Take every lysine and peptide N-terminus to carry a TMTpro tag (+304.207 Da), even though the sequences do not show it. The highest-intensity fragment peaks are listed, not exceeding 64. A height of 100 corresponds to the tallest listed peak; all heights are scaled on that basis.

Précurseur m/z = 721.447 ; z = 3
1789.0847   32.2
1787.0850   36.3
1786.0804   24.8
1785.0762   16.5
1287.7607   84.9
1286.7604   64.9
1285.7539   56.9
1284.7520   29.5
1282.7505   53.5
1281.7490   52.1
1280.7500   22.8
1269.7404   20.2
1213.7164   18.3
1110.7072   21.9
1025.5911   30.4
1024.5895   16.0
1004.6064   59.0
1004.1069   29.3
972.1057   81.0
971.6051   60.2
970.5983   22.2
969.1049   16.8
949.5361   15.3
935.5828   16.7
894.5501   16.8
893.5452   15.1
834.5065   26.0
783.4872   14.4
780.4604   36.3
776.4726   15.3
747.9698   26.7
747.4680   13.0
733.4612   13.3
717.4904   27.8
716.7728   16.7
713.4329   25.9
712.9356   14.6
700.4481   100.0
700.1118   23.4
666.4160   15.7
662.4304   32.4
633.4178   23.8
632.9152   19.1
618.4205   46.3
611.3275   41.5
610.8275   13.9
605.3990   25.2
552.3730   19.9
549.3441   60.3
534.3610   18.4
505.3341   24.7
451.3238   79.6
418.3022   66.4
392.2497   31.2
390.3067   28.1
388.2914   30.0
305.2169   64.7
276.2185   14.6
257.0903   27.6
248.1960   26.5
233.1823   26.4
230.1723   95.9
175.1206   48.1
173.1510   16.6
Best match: SILVKDTQAM(+15.99)K
Assignment confidence: strong, 90%
Theoretical neutral mass: 2161.2962 Da; Share of listed intensity explained: 21%; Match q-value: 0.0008; Observed mass: 2161.319 Da; Residues the ladder does not order: K5-D6, T7-Q8, A9-M10
Peak identities:
- 451.3238: y1
- 392.2497: b1
- 505.3341: b2
- 618.4205: b3
- 717.4904: b4
- 632.9152: b6++
- 747.4680: b8++
- 534.3610: y2-CH4SO
- 605.3990: y3-CH4SO
- 733.4612: y4-CH4SO
- 834.5065: y5-CH4SO
- 949.5361: y6-CH4SO
- 700.1118: precursor-CH4SO+++
- 305.2169: whole tag
- 633.4178: b6++ isotope

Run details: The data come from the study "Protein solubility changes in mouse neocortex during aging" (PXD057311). Taxon: Mus musculus. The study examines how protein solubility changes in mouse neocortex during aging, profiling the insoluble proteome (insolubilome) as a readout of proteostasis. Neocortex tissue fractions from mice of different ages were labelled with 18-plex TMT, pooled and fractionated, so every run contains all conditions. Sample conditions: run type: fraction series; material: neocortex; fraction: basic pH fraction 30. Protease used: trypsin. Note that the data were acquired on Orbitrap Exploris 480 with HCD fragmentation.